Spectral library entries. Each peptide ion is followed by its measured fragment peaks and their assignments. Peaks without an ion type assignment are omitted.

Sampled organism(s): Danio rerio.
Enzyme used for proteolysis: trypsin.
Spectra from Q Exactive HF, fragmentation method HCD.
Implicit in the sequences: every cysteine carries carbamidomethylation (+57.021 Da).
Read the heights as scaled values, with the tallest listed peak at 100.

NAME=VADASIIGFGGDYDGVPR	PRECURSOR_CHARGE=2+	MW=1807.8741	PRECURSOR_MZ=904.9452
#ProductMz	I	Ion
120.081	15	F immonium
136.076	14	Y immonium
171.113	7	b2
175.119	18	y1
201.124	6	int(SI)
272.173	26	y2
286.140	17	b3
357.177	10	b4
369.175	11	int(DGVP)
426.199	15	b5-H2O
428.264	32	y4
444.210	6	b5
539.285	18	b6-H2O
557.293	16	b6
706.352	17	y6
878.408	14	y8
935.422	38	y9
1082.489	27	y10
1139.515	100	y11
1252.598	67	y12
1452.726	9	y14
Chance of being right: 0.99